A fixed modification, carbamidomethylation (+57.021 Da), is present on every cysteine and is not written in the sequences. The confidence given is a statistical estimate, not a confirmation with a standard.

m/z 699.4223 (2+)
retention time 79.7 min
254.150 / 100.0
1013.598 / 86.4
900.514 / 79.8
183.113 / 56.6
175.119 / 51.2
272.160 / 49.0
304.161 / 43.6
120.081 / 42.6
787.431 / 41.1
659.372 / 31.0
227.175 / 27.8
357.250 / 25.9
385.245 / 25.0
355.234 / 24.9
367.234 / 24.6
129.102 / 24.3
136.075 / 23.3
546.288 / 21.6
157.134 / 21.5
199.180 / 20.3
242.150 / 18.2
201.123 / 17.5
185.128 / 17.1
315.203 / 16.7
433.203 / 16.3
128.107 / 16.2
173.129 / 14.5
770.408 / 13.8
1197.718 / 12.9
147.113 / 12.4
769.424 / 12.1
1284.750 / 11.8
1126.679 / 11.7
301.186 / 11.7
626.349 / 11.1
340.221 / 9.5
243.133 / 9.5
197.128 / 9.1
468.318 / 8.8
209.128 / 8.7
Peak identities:
175.12 → y1 +R
304.16 → y2 +E
433.20 → y3 +E
546.29 → y4 +I
659.37 → y5 +L
787.43 → y6 +Q
900.51 → y7 +L
1013.60 → y8 +L
1126.68 → y9 +I
1197.72 → y10 +A
1284.75 → y11 +S
201.12 → b2 +LS
272.16 → b3 +A
385.25 → b4 +I
769.42 → y6-H2O
770.41 → y6-NH3
183.11 → b2-H2O
254.15 → b3-H2O
367.23 → b4-H2O
173.13 → a2
357.25 → a4
157.13 → internal AI-CO
185.13 → internal AI
199.18 → internal IL-CO
227.18 → internal IL
242.15 → internal LQ
243.13 → internal IE
355.23 → internal LLQ
468.32 → internal ILLQ
Matches:
1. LSAILLQLIEER - 0.99
PTMs: none; Elemental formula: C63H112N16O19; Calculated monoisotopic mass: 1396.8290 Da; Error: +0.8 ppm; Intensity explained: 83%; Bond coverage: 11 of 11; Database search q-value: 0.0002; From protein: Type I restriction enzyme endonuclease subunit (hsdR-1, Q73QS7); Taxon: Treponema denticola; Neutral mass: 1396.830 Da; Order taken from the database: none

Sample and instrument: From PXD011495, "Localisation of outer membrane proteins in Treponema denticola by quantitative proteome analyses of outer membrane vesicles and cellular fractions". The specimen is from Treponema denticola ATCC 35405. Sample details: strain: ATCC 35405. Enzyme: trypsin. Acquisition instrument: Q Exactive.